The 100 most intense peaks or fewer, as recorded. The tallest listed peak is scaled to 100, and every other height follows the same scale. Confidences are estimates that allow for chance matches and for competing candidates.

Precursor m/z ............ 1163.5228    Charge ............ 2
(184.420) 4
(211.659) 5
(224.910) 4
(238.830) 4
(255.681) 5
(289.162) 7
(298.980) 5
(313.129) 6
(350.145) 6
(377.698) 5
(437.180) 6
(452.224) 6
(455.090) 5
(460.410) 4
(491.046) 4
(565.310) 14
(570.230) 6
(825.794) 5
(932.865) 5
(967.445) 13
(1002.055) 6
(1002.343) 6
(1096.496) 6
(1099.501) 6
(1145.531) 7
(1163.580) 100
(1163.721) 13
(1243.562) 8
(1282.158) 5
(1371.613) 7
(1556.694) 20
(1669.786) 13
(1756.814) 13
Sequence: GYPDHSLGQQFEGETDLYGGR
P(correct): 99%
Bond coverage: 10 of 20 | Protein's organism: Chlorobaculum tepidum | Residues whose order the peaks leave open: G1-H5, G8-Q9, G13-D16, G19-R21
Peak labels: 289.162 y3, 350.145 internal PDH, 437.180 internal PDHS, 452.224 y4, 565.310 y5, 570.230 b5, 967.445 y9, 1096.496 y10, 1243.562 y11, 1371.613 y12, 1556.694 y14, 1669.786 y15, 1756.814 y16

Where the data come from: Sample from Chlorobaculum tepidum TLS. The sample: material: whole cell lysate; time: 20 hours post incubation. Peptides were produced with trypsin as the protease. Peptide fragmentation: HCD.